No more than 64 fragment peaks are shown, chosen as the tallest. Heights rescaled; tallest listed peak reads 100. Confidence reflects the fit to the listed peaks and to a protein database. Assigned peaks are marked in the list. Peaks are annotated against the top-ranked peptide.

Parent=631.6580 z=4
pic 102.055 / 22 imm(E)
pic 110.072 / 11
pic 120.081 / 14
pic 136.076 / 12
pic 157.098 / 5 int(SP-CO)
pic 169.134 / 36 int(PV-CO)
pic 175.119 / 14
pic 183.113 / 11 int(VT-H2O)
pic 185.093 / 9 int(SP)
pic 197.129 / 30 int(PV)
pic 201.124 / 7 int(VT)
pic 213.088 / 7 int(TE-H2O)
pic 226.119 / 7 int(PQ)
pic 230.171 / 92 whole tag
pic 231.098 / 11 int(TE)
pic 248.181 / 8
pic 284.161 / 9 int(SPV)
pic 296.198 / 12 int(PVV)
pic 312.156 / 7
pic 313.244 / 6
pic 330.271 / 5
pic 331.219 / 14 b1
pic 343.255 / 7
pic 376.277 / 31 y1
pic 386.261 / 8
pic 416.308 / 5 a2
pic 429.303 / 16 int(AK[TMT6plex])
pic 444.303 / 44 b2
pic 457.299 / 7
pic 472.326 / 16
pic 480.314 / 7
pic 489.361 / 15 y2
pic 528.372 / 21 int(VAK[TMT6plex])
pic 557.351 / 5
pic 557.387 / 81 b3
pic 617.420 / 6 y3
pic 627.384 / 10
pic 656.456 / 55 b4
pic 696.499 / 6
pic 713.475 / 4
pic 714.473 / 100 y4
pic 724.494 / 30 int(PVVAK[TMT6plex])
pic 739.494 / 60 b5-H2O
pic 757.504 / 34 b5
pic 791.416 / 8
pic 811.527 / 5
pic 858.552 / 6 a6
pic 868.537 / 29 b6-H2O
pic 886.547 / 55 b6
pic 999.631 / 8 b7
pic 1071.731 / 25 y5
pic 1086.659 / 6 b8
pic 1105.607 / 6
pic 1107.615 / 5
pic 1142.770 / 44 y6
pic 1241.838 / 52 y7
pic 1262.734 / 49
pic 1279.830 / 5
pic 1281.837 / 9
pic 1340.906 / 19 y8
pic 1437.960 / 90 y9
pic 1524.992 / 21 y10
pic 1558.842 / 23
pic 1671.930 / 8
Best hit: [TMT6plex]-TIIVTELSPVVAK[TMT6plex]PQIK[TMT6plex]
Conf.: very high, 99%
Mods: a TMT 6/10/11-plex tag on the N-terminus, a TMT 6/10/11-plex tag on K13 and a TMT 6/10/11-plex tag on K17; Molecular formula: C109[13C]12H210N23[15N]3O30; Monoisotopic mass: 2522.6020 Da; Precursor error: +0.4 ppm; Explained intensity: 81%; Bonds covered: 16 of 16; Residues whose order the peaks leave open: none

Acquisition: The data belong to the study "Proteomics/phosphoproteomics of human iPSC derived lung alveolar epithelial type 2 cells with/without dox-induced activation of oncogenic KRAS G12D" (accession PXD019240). This one is from Homo sapiens. Experimental condition: strain: iPSC line with NKX2-1 GFP and SFTPC tdTomato reporters; material: iPSC-derived alveolar epithelial type 2 cells; genotype: doxycycline-inducible KRAS G12D in AAVS1; extract: whole proteome; tmt mix: doxycycline vs vehicle. Digestion enzyme: trypsin. The data come from Q Exactive HF-X. These are deconvoluted peaks, so an ion of higher charge, the precursor included, can appear at its 1+ m/z.